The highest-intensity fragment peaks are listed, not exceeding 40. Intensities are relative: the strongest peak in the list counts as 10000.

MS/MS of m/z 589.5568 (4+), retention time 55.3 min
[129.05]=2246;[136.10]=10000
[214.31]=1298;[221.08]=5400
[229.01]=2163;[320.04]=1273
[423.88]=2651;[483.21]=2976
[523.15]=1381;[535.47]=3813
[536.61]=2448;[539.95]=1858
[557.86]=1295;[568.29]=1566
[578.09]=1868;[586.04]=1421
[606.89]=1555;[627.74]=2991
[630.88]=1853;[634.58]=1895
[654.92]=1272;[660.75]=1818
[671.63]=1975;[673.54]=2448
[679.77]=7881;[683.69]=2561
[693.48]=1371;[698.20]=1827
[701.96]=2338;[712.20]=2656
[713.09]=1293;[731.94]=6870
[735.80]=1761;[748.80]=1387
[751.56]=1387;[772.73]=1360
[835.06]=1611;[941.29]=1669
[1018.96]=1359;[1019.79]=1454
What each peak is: [(535.47, "y4"), (634.58, "y5"), (735.80, "y6"), (483.21, "y8++"), (539.95, "y10++"), (683.69, "y12++"), (627.74, "y17+++"), (660.75, "y18+++"), (1018.96, "y19++"), (679.77, "y19+++"), (221.08, "b2"), (136.10, "imm Y")]
Top candidate: YGVGVGRPGFTWGGTQTVTMKR
Reliability: 90%
Elemental formula: C105H163N31O29S | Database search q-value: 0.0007 | Protein match: L,D-transpeptidase (KEC54_14920, A0A2N9AQX6) | Location: 115-136 | Order taken from the database: Y1-G2, G6-F10, T11-W12, T15-Q16, T19-R22

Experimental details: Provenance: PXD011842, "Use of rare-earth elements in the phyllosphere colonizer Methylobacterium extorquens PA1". Sample organism: Methylorubrum extorquens PA1. Sample conditions: strain: PA1; material: bacterial cells. The digestion used trypsin. Instrument: Orbitrap Fusion; fragmentation: HCD. Fragment masses are of low resolution, good to about 0.5 m/z.